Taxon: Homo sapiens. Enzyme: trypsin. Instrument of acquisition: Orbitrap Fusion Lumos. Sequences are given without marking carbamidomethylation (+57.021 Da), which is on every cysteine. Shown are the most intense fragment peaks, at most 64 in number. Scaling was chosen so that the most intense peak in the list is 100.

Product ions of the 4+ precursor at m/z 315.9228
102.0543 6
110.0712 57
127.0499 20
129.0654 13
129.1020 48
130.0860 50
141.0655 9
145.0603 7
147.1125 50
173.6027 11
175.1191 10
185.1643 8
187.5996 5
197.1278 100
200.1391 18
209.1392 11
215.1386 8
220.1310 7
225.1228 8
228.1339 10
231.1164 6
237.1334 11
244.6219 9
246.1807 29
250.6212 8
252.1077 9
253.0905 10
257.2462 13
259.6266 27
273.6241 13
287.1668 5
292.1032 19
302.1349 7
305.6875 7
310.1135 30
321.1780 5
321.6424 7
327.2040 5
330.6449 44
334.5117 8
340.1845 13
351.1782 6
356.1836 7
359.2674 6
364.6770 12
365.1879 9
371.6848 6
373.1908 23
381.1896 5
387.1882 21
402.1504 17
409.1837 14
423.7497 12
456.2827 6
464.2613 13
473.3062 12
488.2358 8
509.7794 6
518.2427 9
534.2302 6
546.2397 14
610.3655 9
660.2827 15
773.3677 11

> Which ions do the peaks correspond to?
147.1125: y1
246.1807: y2
359.2674: y3
473.3062: y4
610.3655: y5
305.6875: y5++
423.7497: y7++
321.1780: y8+++
509.7794: y9++
340.1845: y9+++
129.1020: y1-H2O
130.0860: y1-NH3
456.2827: y4-NH3
225.1228: b2-H2O
534.2302: b5-H2O
102.0543: a1
215.1386: a2
310.1135: internal-GDH
327.2040: internal-NLV
351.1782: internal-VHN
409.1837: internal-GDHV
464.2613: internal-VHNL
488.2358: internal-HVHN
110.0712: immonium H

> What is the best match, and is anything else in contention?
#1 ELGDHVHNLVK (high)

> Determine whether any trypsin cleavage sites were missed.
No missed sites.